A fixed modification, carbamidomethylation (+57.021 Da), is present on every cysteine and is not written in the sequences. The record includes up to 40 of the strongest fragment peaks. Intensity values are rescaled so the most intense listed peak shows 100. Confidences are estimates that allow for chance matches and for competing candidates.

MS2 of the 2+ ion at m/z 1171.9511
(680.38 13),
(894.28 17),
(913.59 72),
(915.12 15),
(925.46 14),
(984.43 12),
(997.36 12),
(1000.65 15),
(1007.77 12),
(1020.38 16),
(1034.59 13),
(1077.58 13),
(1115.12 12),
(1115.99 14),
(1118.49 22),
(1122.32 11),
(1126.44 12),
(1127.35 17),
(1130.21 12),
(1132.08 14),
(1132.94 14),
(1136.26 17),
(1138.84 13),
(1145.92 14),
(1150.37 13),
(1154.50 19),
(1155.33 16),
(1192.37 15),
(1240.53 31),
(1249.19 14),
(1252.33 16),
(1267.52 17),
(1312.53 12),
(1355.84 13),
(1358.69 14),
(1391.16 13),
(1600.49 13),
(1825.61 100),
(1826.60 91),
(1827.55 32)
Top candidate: SSTLEPEDEDDEEDEDTMTR [60%] or none of these [40%]
Neutral mass: 2341.888 Da
Explained peaks:
(680.38 13) [unknown],
(894.28 17) [unknown],
(913.59 72) [y15²⁺],
(915.12 15) [unknown],
(925.46 14) [unknown],
(984.43 12) [unknown],
(997.36 12) [unknown],
(1000.65 15) [unknown],
(1007.77 12) [unknown],
(1020.38 16) [unknown],
(1034.59 13) [y17²⁺],
(1077.58 13) [unknown],
(1115.12 12) [unknown],
(1115.99 14) [unknown],
(1118.49 22) [unknown],
(1122.32 11) [unknown],
(1126.44 12) [unknown],
(1127.35 17) [unknown],
(1130.21 12) [unknown],
(1132.08 14) [unknown],
(1132.94 14) [unknown],
(1136.26 17) [unknown],
(1138.84 13) [unknown],
(1145.92 14) [unknown],
(1150.37 13) [unknown],
(1154.50 19) [unknown],
(1155.33 16) [unknown],
(1192.37 15) [unknown],
(1240.53 31) [y10],
(1249.19 14) [unknown],
(1252.33 16) [unknown],
(1267.52 17) [unknown],
(1312.53 12) [unknown],
(1355.84 13) [unknown],
(1358.69 14) [unknown],
(1391.16 13) [unknown],
(1600.49 13) [unknown],
(1825.61 100) [y15],
(1826.60 91) [y15 13C],
(1827.55 32) [unknown]

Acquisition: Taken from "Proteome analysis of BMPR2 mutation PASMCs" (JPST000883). Sample from Mus musculus. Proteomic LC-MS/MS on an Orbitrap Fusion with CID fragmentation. Protein digestion was performed with trypsin. Note that the instrument was Orbitrap Fusion ETD. The fragment scans are low resolution (about ±0.5 m/z).